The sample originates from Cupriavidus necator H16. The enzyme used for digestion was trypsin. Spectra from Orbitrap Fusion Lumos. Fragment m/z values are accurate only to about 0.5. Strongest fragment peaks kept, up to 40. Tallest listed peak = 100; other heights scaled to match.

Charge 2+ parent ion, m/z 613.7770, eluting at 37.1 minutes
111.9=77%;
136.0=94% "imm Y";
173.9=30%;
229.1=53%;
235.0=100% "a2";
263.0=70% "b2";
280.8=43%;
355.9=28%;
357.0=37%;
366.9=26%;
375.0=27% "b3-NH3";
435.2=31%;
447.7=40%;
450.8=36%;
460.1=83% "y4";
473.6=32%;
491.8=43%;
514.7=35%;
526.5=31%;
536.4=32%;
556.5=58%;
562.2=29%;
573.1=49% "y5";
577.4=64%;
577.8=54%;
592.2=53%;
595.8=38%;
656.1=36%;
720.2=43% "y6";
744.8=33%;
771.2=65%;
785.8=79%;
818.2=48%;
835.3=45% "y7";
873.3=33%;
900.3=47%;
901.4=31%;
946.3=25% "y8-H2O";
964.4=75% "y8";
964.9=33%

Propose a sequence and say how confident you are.
VYEDM[+15.9949]INNGR (prob. 0.99)

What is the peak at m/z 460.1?
The ion observed at m/z 460.1 is y4. It represents the last 4 residues (NNGR), charge 1+.